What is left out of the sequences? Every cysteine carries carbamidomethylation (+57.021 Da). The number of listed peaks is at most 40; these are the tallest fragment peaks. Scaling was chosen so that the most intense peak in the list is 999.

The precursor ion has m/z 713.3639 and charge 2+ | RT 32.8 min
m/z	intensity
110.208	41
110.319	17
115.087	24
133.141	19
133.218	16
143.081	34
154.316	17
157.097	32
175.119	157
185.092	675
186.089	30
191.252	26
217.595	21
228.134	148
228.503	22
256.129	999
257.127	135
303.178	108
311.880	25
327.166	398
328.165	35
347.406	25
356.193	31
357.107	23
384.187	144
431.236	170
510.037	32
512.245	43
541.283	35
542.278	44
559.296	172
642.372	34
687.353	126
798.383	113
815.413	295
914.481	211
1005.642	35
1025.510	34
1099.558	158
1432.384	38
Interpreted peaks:
- 115.087: internal AA-CO
- 143.081: internal AA
- 157.097: a(2)
- 175.119: y(1)
- 185.092: b(2)
- 186.089: internal GQ
- 228.134: a(3)
- 256.129: b(3)
- 303.178: y(2)
- 327.166: b(4)
- 356.193: a(5)
- 384.187: b(5)
- 431.236: y(3)
- 512.245: b(6)
- 541.283: y(4)-H2O
- 559.296: y(4)
- 687.353: y(5)
- 798.383: y(6)-NH3
- 815.413: y(6)
- 914.481: y(7)
- 1025.510: y(8)-NH3
- 1099.558: y(9)
Best candidate: (+42.01)-AAAAGQVQQQQQR - 0.99
Mods: acetylation on the N-terminus | Chemical formula: C57H96N22O21 | Precursor mass error: +0.8 ppm | Matched intensity: 87% | Bonds covered: 11 of 12 | Protein: Protein phosphatase 1 regulatory subunit 14C (PPP1R14C, Q8TAE6) | Location: 53-65 | Protein's organism: Homo sapiens | Stretches of unproven order: A1-A2

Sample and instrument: Sample: Homo sapiens. Fragmentation: HCD.